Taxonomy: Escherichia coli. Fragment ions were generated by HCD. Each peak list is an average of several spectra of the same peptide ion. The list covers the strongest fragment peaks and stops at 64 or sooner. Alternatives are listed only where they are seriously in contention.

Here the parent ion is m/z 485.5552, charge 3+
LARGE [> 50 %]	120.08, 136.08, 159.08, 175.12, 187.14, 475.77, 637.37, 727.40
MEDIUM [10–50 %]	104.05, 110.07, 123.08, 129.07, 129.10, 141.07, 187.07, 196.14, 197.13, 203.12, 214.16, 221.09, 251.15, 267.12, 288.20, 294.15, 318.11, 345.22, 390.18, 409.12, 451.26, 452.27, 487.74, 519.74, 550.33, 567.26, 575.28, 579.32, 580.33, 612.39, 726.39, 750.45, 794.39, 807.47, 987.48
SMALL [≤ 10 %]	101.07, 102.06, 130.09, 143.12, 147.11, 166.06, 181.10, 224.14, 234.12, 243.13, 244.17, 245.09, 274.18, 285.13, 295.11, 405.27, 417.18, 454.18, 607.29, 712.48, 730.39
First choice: DAMVPM[Oxidation]GGLLC[Carbamidomethyl]M[Oxidation]K
Posterior probability: 0.99
Modifications: oxidation on M6, carbamidomethylation on C11 and oxidation on M12
Molecular formula: C59H103N15O19S4
Calculated mass: 1453.6438 Da
Order taken from the database: D1-A2, P5-M6, G7-L9
Peak annotations: {"y1": 147.11, "y2": 294.15, "y3": 454.18, "y4": 567.26, "y7": 794.39, "y9++": 519.74, "b2": 187.07, "b3": 318.11, "b4": 417.18, "y1-H2O": 129.10, "y1-NH3": 130.09, "y3-CH4SO": 390.18, "y7-CH4SO": 730.39, "y9-CH4SO++": 487.74, "a2": 159.08, "immonium M": 104.05}